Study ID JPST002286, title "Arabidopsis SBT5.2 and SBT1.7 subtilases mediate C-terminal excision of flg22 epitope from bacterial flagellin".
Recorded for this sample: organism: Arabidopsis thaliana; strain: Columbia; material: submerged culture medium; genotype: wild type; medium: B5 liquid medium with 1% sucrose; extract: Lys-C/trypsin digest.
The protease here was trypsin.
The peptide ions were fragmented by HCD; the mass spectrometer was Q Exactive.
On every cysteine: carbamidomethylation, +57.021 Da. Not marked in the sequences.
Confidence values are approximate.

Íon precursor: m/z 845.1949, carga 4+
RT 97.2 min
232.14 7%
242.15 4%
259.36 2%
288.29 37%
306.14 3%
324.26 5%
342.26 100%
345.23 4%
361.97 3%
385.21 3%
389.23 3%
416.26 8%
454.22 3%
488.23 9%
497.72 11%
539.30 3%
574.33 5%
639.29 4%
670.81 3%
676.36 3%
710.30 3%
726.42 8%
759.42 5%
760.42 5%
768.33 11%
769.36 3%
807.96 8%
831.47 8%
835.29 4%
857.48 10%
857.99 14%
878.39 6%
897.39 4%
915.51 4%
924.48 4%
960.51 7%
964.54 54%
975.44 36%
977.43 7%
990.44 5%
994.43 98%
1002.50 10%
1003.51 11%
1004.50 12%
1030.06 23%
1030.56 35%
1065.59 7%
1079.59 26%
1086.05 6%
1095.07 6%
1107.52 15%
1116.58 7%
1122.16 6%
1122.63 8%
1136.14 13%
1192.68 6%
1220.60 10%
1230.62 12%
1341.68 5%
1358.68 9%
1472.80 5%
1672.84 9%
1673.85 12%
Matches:
1. LSTSLRQERPLAVYVVDMVLLPEEMFGER	90%
Elemental formula: C150H245N39O45S2 | Theoretical neutral mass: 3376.7523 Da | Error: -0.5 ppm | Intensity explained: 47% | Bonds covered: 11 of 28 | Observed mass: 3376.750 Da | Order not fixed by the main ion series: L1-V13, V16-D17, M25-R29
Peak identities:
385.21 → b7-NH3++
497.72 → y8++
639.29 → y5
726.42 → b13++
768.33 → y6
807.96 → b14++
857.48 → b15++
857.99 → b15++ isotope
897.39 → y7
964.54 → b17++
994.43 → y8
1004.50 → y17-H2O++
1030.06 → b18++
1030.56 → b18++ isotope
1079.59 → b19++
1107.52 → y9
1136.14 → b20++
1192.68 → b21++
1220.60 → y10